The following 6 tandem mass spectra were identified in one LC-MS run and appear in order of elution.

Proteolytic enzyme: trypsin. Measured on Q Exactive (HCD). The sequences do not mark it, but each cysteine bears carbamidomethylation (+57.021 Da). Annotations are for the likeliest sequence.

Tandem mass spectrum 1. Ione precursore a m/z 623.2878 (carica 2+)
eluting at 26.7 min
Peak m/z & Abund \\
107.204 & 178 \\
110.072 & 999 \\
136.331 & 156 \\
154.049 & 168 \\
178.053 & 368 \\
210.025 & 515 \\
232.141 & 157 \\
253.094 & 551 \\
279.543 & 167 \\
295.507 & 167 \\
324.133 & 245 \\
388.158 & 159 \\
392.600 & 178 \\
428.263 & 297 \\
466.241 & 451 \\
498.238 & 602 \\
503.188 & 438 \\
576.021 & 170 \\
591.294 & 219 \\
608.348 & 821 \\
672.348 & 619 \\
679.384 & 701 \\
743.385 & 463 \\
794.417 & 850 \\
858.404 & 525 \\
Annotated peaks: 110.07 = H immonium, 232.14 = y2+, 253.09 = HD internal, 388.16 = b3+, 428.26 = y4+, 466.24 = y9-CH4SO++, 498.24 = y9++, 503.19 = b4+, 608.35 = y6-CH4SO+, 672.35 = y6+, 679.38 = y7-CH4SO+, 743.39 = y7+, 794.42 = y8-CH4SO+, 858.40 = y8+
Assignment: YSHDAPM[Oxidation]PVGR
ID confidence: confident
Modifications: oxidation on M7
Chemical formula: C53H80N16O17S
Order not fixed by the main ion series: Y1-S2, P6-M7, P8-V9, G10-R11

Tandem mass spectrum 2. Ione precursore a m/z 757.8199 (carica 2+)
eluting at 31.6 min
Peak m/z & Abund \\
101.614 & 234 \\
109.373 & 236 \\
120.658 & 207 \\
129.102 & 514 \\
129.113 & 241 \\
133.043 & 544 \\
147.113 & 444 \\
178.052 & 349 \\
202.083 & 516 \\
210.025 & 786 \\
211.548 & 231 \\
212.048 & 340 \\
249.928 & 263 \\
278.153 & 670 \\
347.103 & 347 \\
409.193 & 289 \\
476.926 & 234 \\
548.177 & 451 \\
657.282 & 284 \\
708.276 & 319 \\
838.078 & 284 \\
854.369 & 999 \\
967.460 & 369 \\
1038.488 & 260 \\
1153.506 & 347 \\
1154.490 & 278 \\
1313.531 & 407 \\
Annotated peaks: 129.10 = y1-H2O+, 133.04 = C(cam) immonium, 147.11 = y1+, 202.08 = b2+, 278.15 = y2+, 347.10 = CDA internal, 409.19 = y3+, 548.18 = b5+, 657.28 = y11++, 854.37 = y7+, 967.46 = y8+, 1038.49 = y9+
Assignment: SNCDAIDKSDMMK
ID confidence: confident
Modifications: only the fixed ones
Chemical formula: C58H99N17O24S3
Order not fixed by the main ion series: S1-N2, C3-D4, D7-D10

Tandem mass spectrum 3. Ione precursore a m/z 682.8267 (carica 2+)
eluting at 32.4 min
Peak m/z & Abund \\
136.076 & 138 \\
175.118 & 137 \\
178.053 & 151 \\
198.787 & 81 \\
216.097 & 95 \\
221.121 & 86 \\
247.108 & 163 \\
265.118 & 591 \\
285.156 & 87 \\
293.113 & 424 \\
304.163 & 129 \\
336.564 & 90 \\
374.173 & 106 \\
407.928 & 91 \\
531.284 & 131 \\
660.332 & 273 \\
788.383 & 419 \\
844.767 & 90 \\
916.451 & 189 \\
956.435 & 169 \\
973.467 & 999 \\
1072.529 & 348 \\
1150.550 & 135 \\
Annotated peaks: 136.08 = Y immonium, 175.12 = y1+, 265.12 = a2+, 285.16 = VGQ internal, 293.11 = b2+, 304.16 = y2+, 374.17 = b3-H2O+, 531.28 = y4+, 660.33 = y5+, 788.38 = y6+, 916.45 = y7+, 956.44 = y8-NH3+, 973.47 = y8+, 1072.53 = y9+
Assignment: EYVGQQENLER
ID confidence: confident
Modifications: none
Chemical formula: C57H89N17O22
Order not fixed by the main ion series: E1-Y2, N8-L9

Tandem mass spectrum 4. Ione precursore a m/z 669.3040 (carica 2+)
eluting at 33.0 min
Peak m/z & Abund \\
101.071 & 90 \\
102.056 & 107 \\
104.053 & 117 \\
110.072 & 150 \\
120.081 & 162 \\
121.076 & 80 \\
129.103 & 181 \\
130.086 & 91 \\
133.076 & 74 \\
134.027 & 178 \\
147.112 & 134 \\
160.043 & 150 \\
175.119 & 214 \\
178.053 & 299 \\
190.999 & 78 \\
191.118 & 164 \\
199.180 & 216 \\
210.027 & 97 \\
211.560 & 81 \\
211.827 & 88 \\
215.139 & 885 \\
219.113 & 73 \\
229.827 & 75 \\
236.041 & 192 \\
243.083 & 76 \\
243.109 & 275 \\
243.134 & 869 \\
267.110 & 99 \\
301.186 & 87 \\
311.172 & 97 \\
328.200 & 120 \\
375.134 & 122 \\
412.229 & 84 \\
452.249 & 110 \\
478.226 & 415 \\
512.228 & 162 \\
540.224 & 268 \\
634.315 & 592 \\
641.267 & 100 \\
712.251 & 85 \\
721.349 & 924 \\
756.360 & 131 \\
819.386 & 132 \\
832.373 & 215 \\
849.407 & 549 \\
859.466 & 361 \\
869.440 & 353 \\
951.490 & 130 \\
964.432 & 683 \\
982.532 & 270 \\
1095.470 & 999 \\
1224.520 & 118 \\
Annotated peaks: 101.07 = Q immonium, 102.06 = E immonium, 104.05 = M immonium, 175.12 = y1+, 215.14 = a2+, 243.13 = b2+, 375.13 = MDQ internal, 478.23 = y4+, 634.32 = y6+, 721.35 = y7+, 832.37 = y8-NH3+, 849.41 = y8+, 964.43 = y9+, 1095.47 = y10+, 1224.52 = y11+
Assignment: LEMDQSGVSSER
ID confidence: confident
Modifications: none
Chemical formula: C52H88N16O23S
Order not fixed by the main ion series: G7-V8, S9-E11

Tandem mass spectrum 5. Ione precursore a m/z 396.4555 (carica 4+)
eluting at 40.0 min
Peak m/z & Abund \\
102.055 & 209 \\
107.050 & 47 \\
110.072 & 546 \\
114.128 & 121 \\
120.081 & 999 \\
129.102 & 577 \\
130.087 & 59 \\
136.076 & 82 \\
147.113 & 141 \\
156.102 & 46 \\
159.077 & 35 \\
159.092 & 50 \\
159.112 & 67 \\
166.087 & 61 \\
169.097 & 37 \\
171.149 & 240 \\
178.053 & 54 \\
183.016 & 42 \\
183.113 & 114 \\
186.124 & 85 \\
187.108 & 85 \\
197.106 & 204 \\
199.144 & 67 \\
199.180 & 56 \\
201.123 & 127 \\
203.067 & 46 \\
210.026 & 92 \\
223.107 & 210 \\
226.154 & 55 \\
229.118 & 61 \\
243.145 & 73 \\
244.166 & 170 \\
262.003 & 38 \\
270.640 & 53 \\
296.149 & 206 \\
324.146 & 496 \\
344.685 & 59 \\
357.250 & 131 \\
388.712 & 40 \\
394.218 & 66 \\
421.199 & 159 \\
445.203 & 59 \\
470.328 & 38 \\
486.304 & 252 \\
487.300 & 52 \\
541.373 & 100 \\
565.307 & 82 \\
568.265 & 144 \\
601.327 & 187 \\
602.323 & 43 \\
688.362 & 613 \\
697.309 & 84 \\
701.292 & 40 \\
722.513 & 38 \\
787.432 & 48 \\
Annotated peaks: 102.06 = E immonium, 110.07 = H immonium, 120.08 = F immonium, 129.10 = y1-H2O+, 130.09 = y1-NH3+, 147.11 = y1+, 159.09 = W immonium, 159.11 = VS-CO internal, 169.10 = VS-H2O internal, 171.15 = VV-CO internal, 186.12 = GK internal, 187.11 = VS internal, 199.14 = VV internal, 201.12 = EV-CO internal, 203.07 = SD internal, 226.15 = y2-H2O+, 229.12 = EV internal, 243.15 = GGK internal, 244.17 = y2+, 296.15 = a2+, 324.15 = b2+, 344.69 = y7++, 394.22 = y8++, 421.20 = b3+, 486.30 = y5+, 568.27 = b4+, 601.33 = y6+, 688.36 = y7+, 697.31 = b5+, 787.43 = y8+
Assignment: HWPFEVVSDGGKPK
ID confidence: confident
Modifications: none
Chemical formula: C74H107N19O20
Order not fixed by the main ion series: H1-W2, G10-K12

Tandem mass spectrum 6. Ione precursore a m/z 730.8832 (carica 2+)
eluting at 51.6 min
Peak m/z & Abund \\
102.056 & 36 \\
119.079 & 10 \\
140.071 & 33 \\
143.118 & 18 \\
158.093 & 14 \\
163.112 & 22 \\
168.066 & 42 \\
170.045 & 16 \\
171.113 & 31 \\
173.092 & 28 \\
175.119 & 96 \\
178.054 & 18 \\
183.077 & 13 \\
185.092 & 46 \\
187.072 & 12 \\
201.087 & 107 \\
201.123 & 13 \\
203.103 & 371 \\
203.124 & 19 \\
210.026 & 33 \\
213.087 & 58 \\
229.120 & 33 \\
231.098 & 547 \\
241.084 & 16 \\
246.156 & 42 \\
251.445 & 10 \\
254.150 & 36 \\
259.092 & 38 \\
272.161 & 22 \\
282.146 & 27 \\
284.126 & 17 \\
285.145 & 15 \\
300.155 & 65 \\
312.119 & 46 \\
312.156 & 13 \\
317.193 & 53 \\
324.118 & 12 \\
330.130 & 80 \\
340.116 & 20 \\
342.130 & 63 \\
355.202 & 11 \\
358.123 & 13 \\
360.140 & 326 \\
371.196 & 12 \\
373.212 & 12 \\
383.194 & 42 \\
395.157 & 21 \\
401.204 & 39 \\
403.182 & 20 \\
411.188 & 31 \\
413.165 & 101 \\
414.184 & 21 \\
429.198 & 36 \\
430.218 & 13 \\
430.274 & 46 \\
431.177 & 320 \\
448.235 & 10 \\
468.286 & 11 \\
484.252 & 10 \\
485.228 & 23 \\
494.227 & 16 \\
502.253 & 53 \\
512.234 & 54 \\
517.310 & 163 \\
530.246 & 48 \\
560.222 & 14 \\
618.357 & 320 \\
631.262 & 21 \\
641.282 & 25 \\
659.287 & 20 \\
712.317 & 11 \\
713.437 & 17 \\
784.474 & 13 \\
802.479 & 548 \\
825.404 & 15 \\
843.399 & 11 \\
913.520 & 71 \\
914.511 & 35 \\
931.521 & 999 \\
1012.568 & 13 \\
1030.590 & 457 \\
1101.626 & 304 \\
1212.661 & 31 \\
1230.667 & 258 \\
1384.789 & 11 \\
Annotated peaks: 102.06 = E immonium, 143.12 = AV-CO internal, 158.09 = y1-NH3+, 171.11 = AV internal, 173.09 = EA-CO internal, 175.12 = y1+, 183.08 = EA-H2O internal, 201.09 = EA internal, 201.12 = SL internal, 203.10 = a2+, 213.09 = b2-H2O+, 229.12 = VE internal, 231.10 = b2+, 241.08 = EE-H2O internal, 246.16 = y2+, 254.15 = SLA-H2O internal, 259.09 = EE internal, 272.16 = SLA internal, 282.15 = EAV-H2O internal, 300.16 = EAV internal, 312.12 = EEA-H2O internal, 317.19 = y3+, 330.13 = EEA internal, 342.13 = b3-H2O+, 360.14 = b3+, 403.18 = a4+, 413.17 = b4-H2O+, 429.20 = EEAV internal, 430.27 = y4+, 431.18 = b4+, 502.25 = a5+, 512.23 = b5-H2O+, 517.31 = y5+, 530.25 = b5+, 618.36 = y6+, 641.28 = b6-H2O+, 659.29 = b6+, 712.32 = b7-H2O+, 713.44 = y7-H2O+, 784.47 = y8-H2O+, 802.48 = y8+, 825.40 = b8-H2O+, 931.52 = y9+, 1030.59 = y10+, 1101.63 = y11+, 1212.66 = y12-H2O+, 1230.67 = y12+
Assignment: TEEAVEALTSLAAR
ID confidence: confident
Modifications: none
Chemical formula: C61H105N17O24
Order not fixed by the main ion series: T1-E2, A7-L8